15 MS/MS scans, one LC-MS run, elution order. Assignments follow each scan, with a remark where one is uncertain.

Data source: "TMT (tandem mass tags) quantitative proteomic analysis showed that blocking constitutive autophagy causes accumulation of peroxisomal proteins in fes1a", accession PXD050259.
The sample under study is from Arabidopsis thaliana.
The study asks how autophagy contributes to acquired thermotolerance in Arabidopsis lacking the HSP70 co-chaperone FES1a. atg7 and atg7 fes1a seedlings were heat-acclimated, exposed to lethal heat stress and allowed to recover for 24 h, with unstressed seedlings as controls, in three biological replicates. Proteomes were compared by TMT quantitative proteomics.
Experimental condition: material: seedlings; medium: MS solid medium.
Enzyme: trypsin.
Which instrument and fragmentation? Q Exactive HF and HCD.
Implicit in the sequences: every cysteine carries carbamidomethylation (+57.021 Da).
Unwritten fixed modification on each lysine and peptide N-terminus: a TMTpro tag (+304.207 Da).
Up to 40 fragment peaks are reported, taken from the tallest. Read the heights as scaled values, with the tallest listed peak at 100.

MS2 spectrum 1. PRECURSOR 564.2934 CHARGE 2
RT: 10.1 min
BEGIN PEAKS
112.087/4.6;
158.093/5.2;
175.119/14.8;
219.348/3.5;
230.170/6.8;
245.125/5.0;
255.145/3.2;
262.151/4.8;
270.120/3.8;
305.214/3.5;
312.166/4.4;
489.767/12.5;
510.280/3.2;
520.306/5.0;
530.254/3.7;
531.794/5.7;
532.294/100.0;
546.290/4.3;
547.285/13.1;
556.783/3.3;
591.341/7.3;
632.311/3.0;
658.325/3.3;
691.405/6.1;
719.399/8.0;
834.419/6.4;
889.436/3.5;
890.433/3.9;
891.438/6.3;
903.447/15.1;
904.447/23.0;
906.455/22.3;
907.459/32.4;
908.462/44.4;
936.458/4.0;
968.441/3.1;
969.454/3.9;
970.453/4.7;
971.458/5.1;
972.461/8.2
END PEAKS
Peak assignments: 175.119 [y1 +R] | 262.151 [y2 +S] | 520.306 [b3 +TGG] | 591.341 [b4 +A] | 719.399 [b5 +Q] | 158.093 [y1-NH3] | 245.125 [y2-NH3] | 658.325 [y7-CH4SO] | 691.405 [a5] | 532.294 [p-CH4SO^2] | 112.087 [imm(R-NH3)] | 305.214 [cleaved tag]
Ranking:
1. TGGAQM(+15.99)SR (prob. 90%)
Molecular formula: C38[13C]7H79N13[15N]2O16S | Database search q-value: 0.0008 | Precursor neutral mass: 1126.572 Da | Order not shown by the fragments: T1-G3

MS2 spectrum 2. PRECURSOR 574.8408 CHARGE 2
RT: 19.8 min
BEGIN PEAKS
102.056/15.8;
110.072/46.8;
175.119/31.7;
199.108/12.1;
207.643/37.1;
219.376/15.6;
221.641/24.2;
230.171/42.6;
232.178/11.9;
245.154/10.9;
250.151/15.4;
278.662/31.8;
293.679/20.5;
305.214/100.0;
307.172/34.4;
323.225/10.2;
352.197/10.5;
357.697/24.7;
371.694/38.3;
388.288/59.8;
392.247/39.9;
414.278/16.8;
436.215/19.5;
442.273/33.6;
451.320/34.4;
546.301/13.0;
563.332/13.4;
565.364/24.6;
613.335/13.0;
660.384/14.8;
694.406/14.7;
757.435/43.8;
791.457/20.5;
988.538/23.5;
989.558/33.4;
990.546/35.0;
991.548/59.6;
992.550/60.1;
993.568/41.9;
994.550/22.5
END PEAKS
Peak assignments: 175.119 [y1 +R] | 563.332 [y5] | 660.384 [y6 +P] | 757.435 [y7 +P] | 392.247 [b1 +S] | 352.197 [y3-NH3] | 546.301 [y5-NH3] | 305.214 [cleaved tag]
Ranking:
1. SPPPPPPR (prob. 90%)
Molecular formula: C47[13C]7H86N12[15N]2O13 | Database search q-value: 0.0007 | Precursor neutral mass: 1147.667 Da | Order not shown by the fragments: none

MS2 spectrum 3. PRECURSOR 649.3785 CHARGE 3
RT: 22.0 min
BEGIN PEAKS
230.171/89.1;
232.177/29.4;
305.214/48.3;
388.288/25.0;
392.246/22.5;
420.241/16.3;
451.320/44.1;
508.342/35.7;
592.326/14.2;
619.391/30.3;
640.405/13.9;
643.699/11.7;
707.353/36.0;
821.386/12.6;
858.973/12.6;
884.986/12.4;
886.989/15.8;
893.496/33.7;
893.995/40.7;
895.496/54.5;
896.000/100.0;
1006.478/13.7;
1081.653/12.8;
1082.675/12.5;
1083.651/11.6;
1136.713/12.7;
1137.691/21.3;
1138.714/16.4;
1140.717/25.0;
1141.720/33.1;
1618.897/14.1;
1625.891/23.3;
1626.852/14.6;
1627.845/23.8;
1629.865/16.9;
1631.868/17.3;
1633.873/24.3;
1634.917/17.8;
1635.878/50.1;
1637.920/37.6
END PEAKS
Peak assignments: 451.320 [y1 +K] | 508.342 [y2 +G] | 392.246 [b1 +S] | 592.326 [b3 +AE] | 707.353 [b4 +D] | 1006.478 [b7 +NAN] | 643.699 [p-NH3^3] | 305.214 [cleaved tag]
Ranking:
1. SAEDNANKGK (prob. 99%)
Molecular formula: C64[13C]21H143N17[15N]6O27 | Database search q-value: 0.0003 | Precursor neutral mass: 1945.114 Da | Order not shown by the fragments: A2-E3, N5-N7

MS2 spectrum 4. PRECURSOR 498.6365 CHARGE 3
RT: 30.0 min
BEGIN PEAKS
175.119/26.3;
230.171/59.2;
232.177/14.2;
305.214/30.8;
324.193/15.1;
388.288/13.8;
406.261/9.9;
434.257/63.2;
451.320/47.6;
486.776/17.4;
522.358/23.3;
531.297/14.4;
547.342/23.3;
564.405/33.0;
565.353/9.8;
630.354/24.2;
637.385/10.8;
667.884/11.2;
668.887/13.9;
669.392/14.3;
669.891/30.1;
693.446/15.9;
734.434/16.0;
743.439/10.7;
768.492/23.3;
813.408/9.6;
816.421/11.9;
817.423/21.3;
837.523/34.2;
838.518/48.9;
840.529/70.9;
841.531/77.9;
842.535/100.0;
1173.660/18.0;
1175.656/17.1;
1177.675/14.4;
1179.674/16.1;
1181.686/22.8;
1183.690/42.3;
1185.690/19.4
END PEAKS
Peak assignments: 451.320 [y1 +K] | 522.358 [y2 +A] | 637.385 [y3 +D] | 734.434 [y4 +P] | 434.257 [b1 +E] | 324.193 [b3^2 +GR] | 486.776 [b6^2 +LPD] | 630.354 [b3-NH3] | 743.439 [b4-NH3] | 406.261 [a1] | 305.214 [cleaved tag]
Ranking:
1. EGRLPDAK (prob. 99%)
Molecular formula: C53[13C]14H114N14[15N]4O19 | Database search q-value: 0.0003 | Precursor neutral mass: 1492.888 Da | Order not shown by the fragments: G2-R3

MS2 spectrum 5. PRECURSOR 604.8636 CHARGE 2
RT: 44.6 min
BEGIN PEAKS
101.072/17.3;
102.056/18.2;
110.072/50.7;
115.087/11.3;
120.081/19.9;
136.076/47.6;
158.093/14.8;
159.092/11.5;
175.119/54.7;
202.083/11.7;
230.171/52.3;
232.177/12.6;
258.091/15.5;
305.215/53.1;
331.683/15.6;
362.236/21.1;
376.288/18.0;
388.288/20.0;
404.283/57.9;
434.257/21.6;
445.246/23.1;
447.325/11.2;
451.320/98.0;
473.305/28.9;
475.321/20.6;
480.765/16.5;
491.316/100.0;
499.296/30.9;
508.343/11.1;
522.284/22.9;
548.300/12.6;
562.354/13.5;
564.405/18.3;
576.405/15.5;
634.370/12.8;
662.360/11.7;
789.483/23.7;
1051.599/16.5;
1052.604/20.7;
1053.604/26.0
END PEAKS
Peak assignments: 175.119 [y1 +R] | 789.483 [y7] | 634.370 [b3 +DLT] | 158.093 [y1-NH3] | 305.215 [cleaved tag]
Ranking:
1. DLTVTVTR (prob. 90%)
Molecular formula: C46[13C]7H94N12[15N]2O17 | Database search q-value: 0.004 | Precursor neutral mass: 1207.713 Da | Order not shown by the fragments: L2-T3, V4-T7

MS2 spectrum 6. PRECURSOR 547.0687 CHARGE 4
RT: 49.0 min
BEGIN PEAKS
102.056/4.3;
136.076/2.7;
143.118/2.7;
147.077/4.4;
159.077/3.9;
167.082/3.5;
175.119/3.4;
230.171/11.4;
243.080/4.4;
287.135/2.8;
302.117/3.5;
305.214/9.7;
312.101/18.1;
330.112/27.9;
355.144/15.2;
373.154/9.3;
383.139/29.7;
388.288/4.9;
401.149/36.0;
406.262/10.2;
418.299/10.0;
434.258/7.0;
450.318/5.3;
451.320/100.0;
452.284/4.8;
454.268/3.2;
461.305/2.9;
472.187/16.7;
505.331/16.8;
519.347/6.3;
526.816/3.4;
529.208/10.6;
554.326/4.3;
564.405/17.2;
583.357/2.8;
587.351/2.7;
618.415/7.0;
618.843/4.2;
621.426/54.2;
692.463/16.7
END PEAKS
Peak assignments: 175.119 [y1 +R] | 454.268 [y5^2] | 554.326 [y7^2 +SI] | 618.843 [y8^2 +E] | 406.262 [b1 +T] | 505.331 [b2 +V] | 618.415 [b3 +L] | 102.056 [imm(E)] | 305.214 [cleaved tag]
Ranking:
1. TVLTTEESIGENKR (prob. 90%)
Molecular formula: C81[13C]14H163N21[15N]4O32 | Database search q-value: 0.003 | Precursor neutral mass: 2184.246 Da | Order not shown by the fragments: T4-E6, S8-I9, G10-K13

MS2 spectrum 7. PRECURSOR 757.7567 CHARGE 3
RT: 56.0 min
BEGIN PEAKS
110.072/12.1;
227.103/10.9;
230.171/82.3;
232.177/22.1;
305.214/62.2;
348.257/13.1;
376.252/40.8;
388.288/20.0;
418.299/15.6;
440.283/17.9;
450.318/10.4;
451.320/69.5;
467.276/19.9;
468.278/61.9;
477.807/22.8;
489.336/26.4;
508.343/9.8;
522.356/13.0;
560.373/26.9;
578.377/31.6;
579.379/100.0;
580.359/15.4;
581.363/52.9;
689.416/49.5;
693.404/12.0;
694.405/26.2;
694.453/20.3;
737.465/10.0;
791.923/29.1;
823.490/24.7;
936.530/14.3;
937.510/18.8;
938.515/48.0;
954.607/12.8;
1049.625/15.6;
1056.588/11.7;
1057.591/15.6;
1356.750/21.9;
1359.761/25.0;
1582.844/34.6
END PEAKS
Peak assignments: 451.320 [y1 +K] | 954.607 [y5] | 477.807 [y5^2] | 1356.750 [y9] | 1582.844 [y11 +PE] | 791.923 [y11^2] | 376.252 [b1 +A] | 489.336 [b2 +L] | 560.373 [b3 +A] | 689.416 [b4 +E] | 737.465 [y3-NH3] | 348.257 [a1] | 305.214 [cleaved tag]
Ranking:
1. ALAEPEGETDTVFRK (prob. 99%)
Molecular formula: C88[13C]14H165N21[15N]4O32 | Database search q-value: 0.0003 | Precursor neutral mass: 2270.248 Da | Order not shown by the fragments: P5-E6, G7-D10, T11-R14

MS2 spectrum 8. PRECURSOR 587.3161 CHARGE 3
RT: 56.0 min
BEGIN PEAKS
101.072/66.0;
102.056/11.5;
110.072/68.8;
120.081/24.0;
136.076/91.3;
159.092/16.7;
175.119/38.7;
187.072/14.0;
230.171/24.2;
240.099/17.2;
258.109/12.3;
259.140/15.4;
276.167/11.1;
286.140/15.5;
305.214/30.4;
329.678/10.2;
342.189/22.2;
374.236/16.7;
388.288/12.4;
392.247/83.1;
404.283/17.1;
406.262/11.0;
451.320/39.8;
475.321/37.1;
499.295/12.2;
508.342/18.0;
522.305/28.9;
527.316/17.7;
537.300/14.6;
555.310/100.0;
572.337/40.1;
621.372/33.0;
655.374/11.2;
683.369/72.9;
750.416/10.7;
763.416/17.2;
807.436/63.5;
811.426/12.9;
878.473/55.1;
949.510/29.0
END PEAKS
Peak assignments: 175.119 [y1 +R] | 276.167 [y2 +T] | 522.305 [y4 +FV] | 621.372 [y5 +V] | 750.416 [y6 +E] | 807.436 [y7 +G] | 878.473 [y8 +A] | 949.510 [y9 +A] | 392.247 [b1 +S] | 555.310 [b2 +Y] | 683.369 [b3 +Q] | 811.426 [b4 +Q] | 259.140 [y2-NH3] | 537.300 [b2-H2O] | 527.316 [a2] | 655.374 [a3] | 187.072 [internal GE] | 240.099 [internal AGE-H2O] | 258.109 [internal AGE] | 286.140 [internal GEV] | 101.072 [imm(Q)] | 102.056 [imm(E)] | 120.081 [imm(F)] | 136.076 [imm(Y)] | 305.214 [cleaved tag]
Ranking:
1. SYQQAAGEVFVTR (prob. 99%)
Molecular formula: C72[13C]7H123N19[15N]2O24 | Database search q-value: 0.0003 | Precursor neutral mass: 1758.926 Da | Order not shown by the fragments: F10-V11

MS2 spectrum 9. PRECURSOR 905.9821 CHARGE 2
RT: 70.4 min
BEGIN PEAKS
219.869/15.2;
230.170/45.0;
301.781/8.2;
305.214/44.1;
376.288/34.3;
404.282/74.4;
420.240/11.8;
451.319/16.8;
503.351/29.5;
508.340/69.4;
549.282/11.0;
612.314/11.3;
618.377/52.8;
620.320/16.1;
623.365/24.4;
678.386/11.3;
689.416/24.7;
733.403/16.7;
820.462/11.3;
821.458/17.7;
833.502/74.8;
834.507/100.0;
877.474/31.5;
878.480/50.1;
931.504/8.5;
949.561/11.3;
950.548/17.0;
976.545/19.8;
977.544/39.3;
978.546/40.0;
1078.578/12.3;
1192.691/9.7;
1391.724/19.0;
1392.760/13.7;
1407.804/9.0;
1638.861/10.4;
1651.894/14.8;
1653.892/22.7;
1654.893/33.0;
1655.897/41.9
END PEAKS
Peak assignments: 1391.724 [y14] | 420.240 [b1 +D] | 549.282 [b2 +E] | 620.320 [b3 +A] | 733.403 [b4 +L] | 305.214 [cleaved tag]
Ranking:
1. DEALFSANAAALASR (prob. 90%)
Molecular formula: C72[13C]7H128N20[15N]2O26 | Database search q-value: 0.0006 | Precursor neutral mass: 1809.950 Da | Order not shown by the fragments: F5-R15

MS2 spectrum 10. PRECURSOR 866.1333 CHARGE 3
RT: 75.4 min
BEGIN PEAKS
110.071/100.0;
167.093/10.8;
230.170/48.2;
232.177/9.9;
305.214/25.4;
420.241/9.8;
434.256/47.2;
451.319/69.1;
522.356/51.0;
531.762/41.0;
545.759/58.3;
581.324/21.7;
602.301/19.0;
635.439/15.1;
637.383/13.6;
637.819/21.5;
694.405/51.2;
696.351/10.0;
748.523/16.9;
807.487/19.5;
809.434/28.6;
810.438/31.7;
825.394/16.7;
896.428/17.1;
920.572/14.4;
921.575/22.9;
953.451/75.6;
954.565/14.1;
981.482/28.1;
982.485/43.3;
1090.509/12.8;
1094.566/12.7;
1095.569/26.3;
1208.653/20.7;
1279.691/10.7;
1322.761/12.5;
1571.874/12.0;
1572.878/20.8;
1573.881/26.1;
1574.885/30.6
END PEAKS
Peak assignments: 451.319 [y1 +K] | 637.383 [y3 +GE] | 694.405 [y4 +G] | 807.487 [y5 +L] | 954.565 [y6 +F] | 1322.761 [y10] | 420.241 [b1 +D] | 696.351 [b3 +FE] | 825.394 [b4 +E] | 896.428 [b5 +A] | 953.451 [b6 +G] | 1090.509 [b7 +H] | 545.759 [b7^2] | 602.301 [b8^2 +L] | 637.819 [b9^2 +A] | 110.071 [imm(H)] | 305.214 [cleaved tag]
Ranking:
1. DFEEAGHLAPTGLFLGGEK (prob. 99%)
Molecular formula: C106[13C]14H184N24[15N]4O35 | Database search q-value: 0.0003 | Taxon: Arabidopsis thaliana | Precursor neutral mass: 2595.378 Da | Order not shown by the fragments: F2-E3, P10-L13, G17-E18

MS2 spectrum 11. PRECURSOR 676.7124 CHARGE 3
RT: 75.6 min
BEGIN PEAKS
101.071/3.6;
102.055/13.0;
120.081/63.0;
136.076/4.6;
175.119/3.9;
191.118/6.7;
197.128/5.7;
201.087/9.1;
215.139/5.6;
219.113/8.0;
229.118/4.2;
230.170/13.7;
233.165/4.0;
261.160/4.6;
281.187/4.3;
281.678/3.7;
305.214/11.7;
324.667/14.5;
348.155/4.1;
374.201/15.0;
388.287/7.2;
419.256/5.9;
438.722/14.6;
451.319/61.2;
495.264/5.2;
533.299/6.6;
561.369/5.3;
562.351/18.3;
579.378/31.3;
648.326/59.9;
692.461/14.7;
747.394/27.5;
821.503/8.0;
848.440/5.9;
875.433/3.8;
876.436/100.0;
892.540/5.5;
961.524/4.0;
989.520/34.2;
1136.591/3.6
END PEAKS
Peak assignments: 451.319 [y1 +K] | 579.378 [y2 +Q] | 692.461 [y3 +L] | 821.503 [y4 +E] | 892.540 [y5 +A] | 419.256 [b1 +N] | 533.299 [b2 +N] | 648.326 [b3 +D] | 747.394 [b4 +V] | 876.436 [b5 +E] | 989.520 [b6 +L] | 1136.591 [b7 +F] | 561.369 [y2-H2O] | 562.351 [y2-NH3] | 281.678 [y2-NH3^2] | 848.440 [a5] | 961.524 [a6] | 191.118 [internal FA-CO] | 201.087 [internal AE] | 219.113 [internal FA] | 229.118 [internal VE] | 233.165 [internal LF-CO] | 261.160 [internal LF] | 348.155 [internal FAE] | 101.071 [imm(Q)] | 102.055 [imm(E)] | 120.081 [imm(F)] | 305.214 [cleaved tag]
Ranking:
1. NNDVELFAELQK (prob. 99%)
Molecular formula: C78[13C]14H148N18[15N]4O28 | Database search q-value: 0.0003 | Precursor neutral mass: 2027.115 Da | Order not shown by the fragments: none

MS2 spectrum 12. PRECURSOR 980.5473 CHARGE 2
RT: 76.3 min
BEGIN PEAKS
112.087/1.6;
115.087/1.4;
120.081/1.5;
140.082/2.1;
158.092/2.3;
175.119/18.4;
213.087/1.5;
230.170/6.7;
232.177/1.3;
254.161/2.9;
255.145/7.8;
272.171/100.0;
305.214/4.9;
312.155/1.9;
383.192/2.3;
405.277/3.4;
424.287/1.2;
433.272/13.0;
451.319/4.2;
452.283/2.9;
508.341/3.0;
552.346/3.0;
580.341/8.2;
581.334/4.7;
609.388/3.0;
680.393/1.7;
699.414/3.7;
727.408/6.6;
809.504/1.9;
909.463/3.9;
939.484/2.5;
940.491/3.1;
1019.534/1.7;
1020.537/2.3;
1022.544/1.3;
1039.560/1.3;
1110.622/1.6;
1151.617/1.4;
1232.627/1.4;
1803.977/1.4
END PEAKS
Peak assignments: 451.319 [y1 +K] | 508.341 [y2 +G] | 609.388 [y3 +T] | 809.504 [y5 +SL] | 452.283 [b1 +F] | 680.393 [b3 +EV] | 909.463 [b5 +ND] | 1022.544 [b6 +L] | 424.287 [a1] | 120.081 [imm(F)] | 305.214 [cleaved tag]
Ranking:
1. FEVNDLESLTGK (prob. 90%)
Molecular formula: C75[13C]14H144N16[15N]4O28 | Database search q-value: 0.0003 | Taxon: Arabidopsis thaliana | Precursor neutral mass: 1959.080 Da | Order not shown by the fragments: E2-V3, N4-D5, S8-L9

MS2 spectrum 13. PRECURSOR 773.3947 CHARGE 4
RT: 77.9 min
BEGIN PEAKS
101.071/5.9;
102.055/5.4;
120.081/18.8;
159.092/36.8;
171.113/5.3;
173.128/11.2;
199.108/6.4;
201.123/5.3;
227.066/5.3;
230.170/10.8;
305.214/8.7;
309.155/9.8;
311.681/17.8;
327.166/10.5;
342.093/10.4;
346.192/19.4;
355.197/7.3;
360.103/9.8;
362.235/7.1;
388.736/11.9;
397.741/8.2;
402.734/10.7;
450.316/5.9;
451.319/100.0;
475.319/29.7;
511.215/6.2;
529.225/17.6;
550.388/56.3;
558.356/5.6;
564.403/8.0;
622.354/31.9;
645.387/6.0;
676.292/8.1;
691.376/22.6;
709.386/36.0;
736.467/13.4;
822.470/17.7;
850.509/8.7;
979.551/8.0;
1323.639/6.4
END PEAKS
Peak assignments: 451.319 [y1 +K] | 550.388 [y2 +V] | 736.467 [y3 +W] | 850.509 [y4 +N] | 979.551 [y5 +E] | 362.235 [b1 +G] | 475.319 [b2 +L] | 622.354 [b3 +M(+15.99)] | 709.386 [b4 +S] | 822.470 [b5 +I] | 1323.639 [b10] | 558.356 [b3-CH4SO] | 645.387 [b4-CH4SO] | 691.376 [b4-H2O] | 171.113 [internal PT-CO] | 173.128 [internal SI-CO] | 199.108 [internal PT] | 201.123 [internal SI] | 309.155 [internal PTQ-H2O] | 327.166 [internal PTQ] | 342.093 [internal EDD-H2O] | 360.103 [internal EDD] | 529.225 [internal PTQSD] | 676.292 [internal PTQSDF] | 101.071 [imm(Q)] | 102.055 [imm(E)] | 120.081 [imm(F)] | 159.092 [imm(W)] | 305.214 [cleaved tag]
Ranking:
1. GLM(+15.99)SIEDDAAPTQSDFIENWVK (prob. 99%)
Molecular formula: C124[13C]14H214N28[15N]4O45S | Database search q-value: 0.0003 | Precursor neutral mass: 3089.550 Da | Order not shown by the fragments: E6-A10, P11-I17

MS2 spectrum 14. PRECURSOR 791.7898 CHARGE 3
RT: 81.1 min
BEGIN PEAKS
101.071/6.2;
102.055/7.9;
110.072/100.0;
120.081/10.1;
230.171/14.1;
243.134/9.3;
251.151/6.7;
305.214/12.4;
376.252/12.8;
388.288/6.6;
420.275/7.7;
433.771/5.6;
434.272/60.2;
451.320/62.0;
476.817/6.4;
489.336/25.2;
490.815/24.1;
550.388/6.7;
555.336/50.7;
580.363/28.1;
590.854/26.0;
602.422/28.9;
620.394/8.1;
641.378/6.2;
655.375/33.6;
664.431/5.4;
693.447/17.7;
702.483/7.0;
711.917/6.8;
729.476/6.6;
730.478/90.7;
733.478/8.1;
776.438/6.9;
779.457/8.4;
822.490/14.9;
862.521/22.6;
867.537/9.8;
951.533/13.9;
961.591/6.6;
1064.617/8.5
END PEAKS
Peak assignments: 451.320 [y1 +K] | 580.363 [y2 +E] | 693.447 [y3 +L] | 822.490 [y4 +E] | 951.533 [y5 +E] | 1064.617 [y6 +L] | 376.252 [b1 +A] | 489.336 [b2 +L] | 602.422 [b3 +L] | 730.478 [b4 +Q] | 867.537 [b5 +H] | 434.272 [b5^2] | 490.815 [b6^2 +L] | 555.336 [b7^2 +E] | 590.854 [b8^2 +A] | 655.375 [b9^2 +E] | 711.917 [b10^2 +L] | 776.438 [b11^2 +E] | 702.483 [a4] | 243.134 [internal LE] | 251.151 [internal HL] | 101.071 [imm(Q)] | 102.055 [imm(E)] | 110.072 [imm(H)] | 305.214 [cleaved tag]
Ranking:
1. ALLQHLEAELEELEK (prob. 99%)
Molecular formula: C94[13C]14H179N21[15N]4O33 | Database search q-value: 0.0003 | Precursor neutral mass: 2372.348 Da | Order not shown by the fragments: none

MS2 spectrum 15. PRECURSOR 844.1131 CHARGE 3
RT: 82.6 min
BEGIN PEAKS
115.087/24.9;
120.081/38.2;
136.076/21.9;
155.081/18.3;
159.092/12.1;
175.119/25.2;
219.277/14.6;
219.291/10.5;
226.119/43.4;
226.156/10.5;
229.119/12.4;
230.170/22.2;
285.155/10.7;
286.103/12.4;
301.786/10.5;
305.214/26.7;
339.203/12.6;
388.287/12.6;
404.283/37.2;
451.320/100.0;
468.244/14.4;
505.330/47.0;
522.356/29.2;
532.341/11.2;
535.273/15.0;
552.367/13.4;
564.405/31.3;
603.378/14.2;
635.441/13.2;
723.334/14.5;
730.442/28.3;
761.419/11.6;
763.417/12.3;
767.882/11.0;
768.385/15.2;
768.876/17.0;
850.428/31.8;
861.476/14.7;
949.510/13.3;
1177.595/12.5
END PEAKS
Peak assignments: 451.320 [y1 +K] | 564.405 [y2 +I] | 850.428 [b5] | 949.510 [b6 +V] | 305.214 [cleaved tag]
Ranking:
1. MLDADVTDSVIGEGCVIK (prob. 60%)
Precursor neutral mass: 2529.317 Da